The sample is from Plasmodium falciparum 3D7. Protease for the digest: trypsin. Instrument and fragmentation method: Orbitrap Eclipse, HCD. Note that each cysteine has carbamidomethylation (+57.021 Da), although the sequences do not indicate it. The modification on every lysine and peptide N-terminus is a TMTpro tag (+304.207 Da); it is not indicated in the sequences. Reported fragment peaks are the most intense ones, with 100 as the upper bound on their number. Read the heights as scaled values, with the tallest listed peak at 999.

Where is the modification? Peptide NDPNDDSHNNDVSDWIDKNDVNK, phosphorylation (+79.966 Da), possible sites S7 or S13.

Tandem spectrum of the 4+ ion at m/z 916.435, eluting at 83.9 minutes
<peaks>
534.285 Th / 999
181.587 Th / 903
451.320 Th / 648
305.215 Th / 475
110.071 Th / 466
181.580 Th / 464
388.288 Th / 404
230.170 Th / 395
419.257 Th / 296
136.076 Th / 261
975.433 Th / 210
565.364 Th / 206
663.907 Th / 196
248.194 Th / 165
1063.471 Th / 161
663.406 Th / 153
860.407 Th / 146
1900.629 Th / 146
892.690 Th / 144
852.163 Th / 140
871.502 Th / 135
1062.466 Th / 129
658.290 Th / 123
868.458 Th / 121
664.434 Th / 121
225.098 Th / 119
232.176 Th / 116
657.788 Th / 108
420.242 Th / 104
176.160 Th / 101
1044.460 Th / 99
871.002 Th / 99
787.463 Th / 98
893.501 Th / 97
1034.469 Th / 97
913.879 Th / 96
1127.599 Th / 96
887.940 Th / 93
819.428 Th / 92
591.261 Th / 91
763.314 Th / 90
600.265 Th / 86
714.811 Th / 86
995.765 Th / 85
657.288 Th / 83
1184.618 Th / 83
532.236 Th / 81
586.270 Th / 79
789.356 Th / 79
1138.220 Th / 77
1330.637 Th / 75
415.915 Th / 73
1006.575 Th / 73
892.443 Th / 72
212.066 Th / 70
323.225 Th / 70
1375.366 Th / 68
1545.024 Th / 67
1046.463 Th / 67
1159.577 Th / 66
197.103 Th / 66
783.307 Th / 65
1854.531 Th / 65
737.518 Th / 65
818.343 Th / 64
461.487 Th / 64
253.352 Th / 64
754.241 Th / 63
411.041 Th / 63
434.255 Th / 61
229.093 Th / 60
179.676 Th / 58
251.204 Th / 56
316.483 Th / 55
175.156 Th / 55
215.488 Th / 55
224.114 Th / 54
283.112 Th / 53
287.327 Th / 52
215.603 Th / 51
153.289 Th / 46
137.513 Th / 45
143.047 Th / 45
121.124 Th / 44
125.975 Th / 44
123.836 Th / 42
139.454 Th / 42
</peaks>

It is on S13, making the peptide NDPNDDSHNNDVS[Phospho]DWIDKNDVNK. There is a fit between b8²⁺ at 600.265, b9²⁺ at 657.288 and b7 at 1062.466 and S13, and none between b8²⁺ at 600.265, b9²⁺ at 657.288 and b7 at 1062.466 and S7.

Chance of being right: 0.98
Fragment annotation: {"451.320": "y1", "565.364": "y2", "664.434": "y3", "893.501": "y5", "663.406": "y6²⁺", "419.257": "b1", "534.285": "b2", "860.407": "b5", "975.433": "b6", "1062.466": "b7", "600.265": "b8²⁺", "657.288": "b9²⁺", "1044.460": "b7-H2O", "591.261": "b8-H2O²⁺", "763.314": "b11-NH3²⁺", "1034.469": "a7", "110.071": "imm. H", "305.215": "tag ion", "657.788": "b9²⁺ M+1", "658.290": "b9²⁺ M+2", "663.907": "y6²⁺ M+1", "1063.471": "b7 M+1"}